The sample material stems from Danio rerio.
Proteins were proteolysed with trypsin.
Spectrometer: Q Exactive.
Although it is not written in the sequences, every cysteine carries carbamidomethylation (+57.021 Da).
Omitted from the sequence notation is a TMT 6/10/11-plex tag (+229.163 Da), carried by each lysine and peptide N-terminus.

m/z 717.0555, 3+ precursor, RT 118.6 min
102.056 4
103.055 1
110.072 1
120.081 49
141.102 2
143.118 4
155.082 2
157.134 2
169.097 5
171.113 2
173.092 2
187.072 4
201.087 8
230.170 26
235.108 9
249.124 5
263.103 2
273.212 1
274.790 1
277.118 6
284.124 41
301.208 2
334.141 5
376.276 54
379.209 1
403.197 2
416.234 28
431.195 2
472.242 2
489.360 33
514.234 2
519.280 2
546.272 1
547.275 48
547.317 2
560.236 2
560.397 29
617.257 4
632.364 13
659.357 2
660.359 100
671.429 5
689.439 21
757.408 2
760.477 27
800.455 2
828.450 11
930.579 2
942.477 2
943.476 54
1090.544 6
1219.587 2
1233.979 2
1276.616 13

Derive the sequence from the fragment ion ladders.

At charge 3+, a precursor m/z of 717.0555 gives a neutral mass of 2148.145 Da.

y series (read from the C-terminus; start 19.018, water plus a proton):
y1 376.276: +357.258 = K(+229.16)
y2 489.360: +113.084 = L/I
y3 560.397: +71.037 = A
y4 689.439: +129.042 = E
y5 760.477: +71.038 = A
y7 930.579: +170.102 = tentatively A + V, or G + L/I, order unknown
Taking the last y ion from MH+ leaves 1218.57 = an unread stretch

With a proton (1.007) as the starting point, the b ladder from the N-terminus reads:
b1 301.208: +300.201 = A with the terminal +229.16
b2 416.234: +115.026 = D
b3 547.275: +131.041 = M
b4 660.359: +113.084 = L/I
b5 757.408: +97.049 = P
b6 828.450: +71.042 = A
b7 943.476: +115.026 = D
b8 1090.544: +147.068 = F
b9 1219.587: +129.043 = E
b10 1276.616: +57.029 = G

From b 1276.616, y 760.477 and the neutral mass: 113.07 = L/I

This spectrum was matched to ADMLPADFEGIAEALK, which has a computed mass of 2148.154 Da. The steps do not tell L from I, so the letters chosen there are not shown by the ladders.

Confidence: 99%
Peak identities:
376.276: y1
489.360: y2
560.397: y3
689.439: y4
760.477: y5
930.579: y7
301.208: b1
416.234: b2
547.275: b3
660.359: b4
757.408: b5
828.450: b6
943.476: b7
1090.544: b8
1219.587: b9
1276.616: b10
671.429: y4-H2O
273.212: a1
519.280: a3
632.364: a4
800.455: a6
141.102: int(PA-CO)
143.118: int(GI-CO)
169.097: int(PA)
171.113: int(GI)
173.092: int(AE-CO)
187.072: int(AD)
201.087: int(AE)
235.108: int(DF-CO)
249.124: int(FE-CO)
263.103: int(DF)
277.118: int(FE)
284.124: int(PAD)
334.141: int(ADF)
431.195: int(PADF)
560.236: int(PADFE)
617.257: int(PADFEG)
102.056: imm E
120.081: imm F
230.170: tag ion